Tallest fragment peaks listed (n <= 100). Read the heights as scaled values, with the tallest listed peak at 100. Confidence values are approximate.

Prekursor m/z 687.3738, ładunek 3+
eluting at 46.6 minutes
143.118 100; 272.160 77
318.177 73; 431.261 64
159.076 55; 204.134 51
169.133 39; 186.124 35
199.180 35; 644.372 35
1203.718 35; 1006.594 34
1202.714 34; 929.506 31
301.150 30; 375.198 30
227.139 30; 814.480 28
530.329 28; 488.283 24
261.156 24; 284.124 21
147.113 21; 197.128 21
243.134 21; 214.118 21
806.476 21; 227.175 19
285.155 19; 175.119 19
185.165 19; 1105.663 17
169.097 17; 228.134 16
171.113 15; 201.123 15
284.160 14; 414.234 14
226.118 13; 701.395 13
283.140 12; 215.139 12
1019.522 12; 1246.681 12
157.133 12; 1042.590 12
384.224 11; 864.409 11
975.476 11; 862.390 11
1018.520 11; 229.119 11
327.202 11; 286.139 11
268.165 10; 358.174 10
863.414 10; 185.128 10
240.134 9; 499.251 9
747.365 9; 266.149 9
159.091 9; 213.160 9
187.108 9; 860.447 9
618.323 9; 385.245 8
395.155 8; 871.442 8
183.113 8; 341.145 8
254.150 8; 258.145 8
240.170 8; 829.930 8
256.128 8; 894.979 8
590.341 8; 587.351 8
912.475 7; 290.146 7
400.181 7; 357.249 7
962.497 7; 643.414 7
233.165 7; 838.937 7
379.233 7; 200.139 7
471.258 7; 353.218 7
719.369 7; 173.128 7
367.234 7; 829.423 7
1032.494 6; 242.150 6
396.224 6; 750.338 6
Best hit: SALLEDK(cam)GFLDGLNVINGK
Match probability: 0.60
Competing matches: SALLE(cam)DKGFLDGLNVINGK 0.10; SALLED(cam)KGFLDGLNVINGK 0.05
These differ only in where the modification sits.
Measured neutral mass: 2059.100 Da
Annotation for the leading candidate:
mz,ion
147.113,y1
204.134,y2
318.177,y3
431.261,y4
530.329,y5
644.372,y6
379.233,y7^2+
814.480,y8
929.506,y9
1042.590,y10
1246.681,y12
894.979,y16^2+
159.076,b2
272.160,b3
385.245,b4
1018.520,b9
186.124,y2-H2O
187.108,y2-NH3
301.150,y3-NH3
414.234,y4-NH3
912.475,y9-NH3
829.423,y15-H2O^2+
829.930,y15-NH3^2+
254.150,b3-H2O
367.234,b4-H2O
357.249,a4
285.155,internal GLN
286.139,internal LDG
327.202,internal LNV
358.174,internal DK(cam)G
384.224,internal GLNV
400.181,internal DGLN
1019.522,b9 isotope

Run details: Organism: Aliivibrio salmonicida LFI1238. The sample: strain: LFI1238; medium: minimal medium with 1% beta-chitin as sole carbon source; time: mid-exponential phase. The digestion used trypsin. Instrument and fragmentation method: Q Exactive, HCD.